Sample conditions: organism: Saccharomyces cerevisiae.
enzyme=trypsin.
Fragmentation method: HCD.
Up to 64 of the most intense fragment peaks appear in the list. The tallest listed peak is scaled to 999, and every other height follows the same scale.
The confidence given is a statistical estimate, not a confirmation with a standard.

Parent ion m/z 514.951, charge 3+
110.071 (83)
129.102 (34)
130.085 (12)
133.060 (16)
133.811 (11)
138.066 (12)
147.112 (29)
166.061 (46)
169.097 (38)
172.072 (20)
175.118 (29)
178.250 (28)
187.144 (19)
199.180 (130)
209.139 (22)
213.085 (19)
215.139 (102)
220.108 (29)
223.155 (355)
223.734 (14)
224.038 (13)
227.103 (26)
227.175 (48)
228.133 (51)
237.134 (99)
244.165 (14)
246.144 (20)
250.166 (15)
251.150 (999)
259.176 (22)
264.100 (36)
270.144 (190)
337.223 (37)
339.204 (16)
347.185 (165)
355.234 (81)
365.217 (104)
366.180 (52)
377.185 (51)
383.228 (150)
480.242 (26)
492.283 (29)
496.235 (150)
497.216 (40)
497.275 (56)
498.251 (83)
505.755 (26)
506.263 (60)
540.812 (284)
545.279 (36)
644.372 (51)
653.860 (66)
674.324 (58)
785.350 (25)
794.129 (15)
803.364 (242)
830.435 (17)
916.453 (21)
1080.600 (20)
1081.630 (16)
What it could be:
  VHPEPPNKPGITTR [highly likely]
Molecular formula: C68H111N21O20
Calculated mass: 1541.8314 Da
Matched intensity: 16%
Bonds covered: 5 of 13
Peak labels:
110.071 (83) <immonium H>
129.102 (34) <none>
130.085 (12) <none>
133.060 (16) <none>
133.811 (11) <none>
138.066 (12) <none>
147.112 (29) <none>
166.061 (46) <none>
169.097 (38) <none>
172.072 (20) <none>
175.118 (29) <y1>
178.250 (28) <none>
187.144 (19) <none>
199.180 (130) <none>
209.139 (22) <a2>
213.085 (19) <none>
215.139 (102) <none>
220.108 (29) <none>
223.155 (355) <none>
223.734 (14) <none>
224.038 (13) <none>
227.103 (26) <none>
227.175 (48) <none>
228.133 (51) <none>
237.134 (99) <b2>
244.165 (14) <none>
246.144 (20) <none>
250.166 (15) <none>
251.150 (999) <none>
259.176 (22) <none>
264.100 (36) <none>
270.144 (190) <none>
337.223 (37) <none>
339.204 (16) <none>
347.185 (165) <none>
355.234 (81) <none>
365.217 (104) <none>
366.180 (52) <none>
377.185 (51) <b7-H2O 2+>
383.228 (150) <none>
480.242 (26) <none>
492.283 (29) <y9 2+>
496.235 (150) <none>
497.216 (40) <none>
497.275 (56) <none>
498.251 (83) <none>
505.755 (26) <none>
506.263 (60) <none>
540.812 (284) <y10 2+>
545.279 (36) <none>
644.372 (51) <y6>
653.860 (66) <y12 2+>
674.324 (58) <none>
785.350 (25) <none>
794.129 (15) <none>
803.364 (242) <none>
830.435 (17) <none>
916.453 (21) <none>
1080.600 (20) <y10>
1081.630 (16) <none>